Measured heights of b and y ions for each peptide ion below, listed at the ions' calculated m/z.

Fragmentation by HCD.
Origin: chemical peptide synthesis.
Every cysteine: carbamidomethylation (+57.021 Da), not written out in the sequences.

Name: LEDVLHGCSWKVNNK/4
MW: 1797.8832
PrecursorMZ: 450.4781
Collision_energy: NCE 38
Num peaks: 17
147.113 79 y1
243.134 36 b2
261.156 55 y2
375.199 87 y3
410.533 27 y10³⁺
438.240 9 y7²⁺
474.267 100 y4
546.766 38 y9²⁺
599.271 9 b10²⁺
602.362 69 y5
615.296 81 y10²⁺
671.838 13 y11²⁺
788.441 9 y6
875.473 23 y7
1035.504 8 y8
1092.526 47 y9
1229.584 5 y10

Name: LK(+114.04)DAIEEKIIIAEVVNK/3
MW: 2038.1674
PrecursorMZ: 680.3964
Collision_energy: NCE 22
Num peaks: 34
147.113 8 y1
261.156 28 y2
356.229 21 b2
360.224 5 y3
459.293 13 y4
471.256 6 b3
499.816 6 y9²⁺
521.282 20 b8²⁺
542.293 5 b4
577.824 100 b9²⁺
588.335 21 y5
628.385 28 y11²⁺
634.366 91 b10²⁺
655.377 20 b5
659.372 59 y6
690.909 43 b11²⁺
692.906 10 y12²⁺
726.427 23 b12²⁺
749.448 5 y13²⁺
772.456 98 y7
784.420 28 b6
784.967 14 y14²⁺
790.948 20 b13²⁺
840.483 23 b14²⁺
842.480 88 y15²⁺
885.540 68 y8
890.017 21 b15²⁺
913.463 29 b7
947.038 7 b16²⁺
963.549 18 y16²⁺
998.624 29 y9
1041.557 17 b8
1154.642 5 b9
1267.726 4 b10

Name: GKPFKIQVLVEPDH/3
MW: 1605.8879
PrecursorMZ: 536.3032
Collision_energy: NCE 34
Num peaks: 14
156.077 100 y1
186.124 32 b2
271.104 10 y2
368.156 69 y3
497.199 14 y4
589.332 9 y10²⁺
596.267 16 y5
662.867 4 y11²⁺
711.393 19 y12²⁺
799.482 2 b7
808.420 9 y7
936.479 7 y8
1049.563 10 y9
1177.658 2 y10